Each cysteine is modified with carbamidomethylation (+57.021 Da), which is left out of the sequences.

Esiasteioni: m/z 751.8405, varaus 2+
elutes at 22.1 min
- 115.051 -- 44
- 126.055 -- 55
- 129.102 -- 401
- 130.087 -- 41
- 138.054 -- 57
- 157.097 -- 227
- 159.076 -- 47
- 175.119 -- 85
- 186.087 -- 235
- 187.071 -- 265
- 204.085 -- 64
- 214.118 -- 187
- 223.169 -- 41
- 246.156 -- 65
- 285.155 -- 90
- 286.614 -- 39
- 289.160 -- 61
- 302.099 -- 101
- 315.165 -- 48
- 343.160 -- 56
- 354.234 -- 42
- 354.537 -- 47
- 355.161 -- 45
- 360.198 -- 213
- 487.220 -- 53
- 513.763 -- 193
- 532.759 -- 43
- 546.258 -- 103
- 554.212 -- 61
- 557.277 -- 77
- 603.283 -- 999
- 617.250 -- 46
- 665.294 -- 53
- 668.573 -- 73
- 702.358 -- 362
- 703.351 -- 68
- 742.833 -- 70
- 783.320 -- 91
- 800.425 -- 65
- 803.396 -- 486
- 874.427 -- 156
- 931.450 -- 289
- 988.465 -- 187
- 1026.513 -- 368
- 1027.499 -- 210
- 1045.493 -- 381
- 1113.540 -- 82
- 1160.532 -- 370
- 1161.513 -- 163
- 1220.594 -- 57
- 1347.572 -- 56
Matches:
1. GVGEDGGGATVGGEAGGR | high, 90%
Modified residues: none
Theoretical neutral mass: 1501.6757 Da
Error: -6.2 ppm
Bond coverage: 14 of 17
Protein match: Transmembrane protein (TGGT1_311210, S7W219)
Position in protein: 861-878
Stretches of unproven order: G1-V2, G13-E14
Ion assignments:
- 115.051: internal-GG
- 129.102: a2
- 157.097: b2
- 159.076: internal-GE-28
- 175.119: y1
- 186.087: internal-GGA
- 187.071: internal-GE
- 214.118: b3
- 289.160: y3
- 302.099: internal-GED
- 315.165: a4
- 343.160: b4
- 360.198: y4
- 546.258: y6
- 554.212: b7-18
- 603.283: y7
- 665.294: y16-17(2+)
- 702.358: y8
- 742.833: parent-18(2+)
- 783.320: b10-18
- 803.396: y9
- 874.427: y10
- 931.450: y11
- 988.465: y12
- 1027.499: y13-18
- 1045.493: y13
- 1160.532: y14

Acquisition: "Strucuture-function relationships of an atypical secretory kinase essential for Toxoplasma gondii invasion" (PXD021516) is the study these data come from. Sample: Toxoplasma gondii GT1. Toxoplasma gondii tachyzoites with the rhoptry kinase RON13 knocked down were compared with parental parasites. RON4 was immunoprecipitated and analysed by mass spectrometry to study the RON complex. The study aims to show how RON13 affects phosphorylation and invasion. Digested with trypsin. MS/MS acquired on Q Exactive Plus.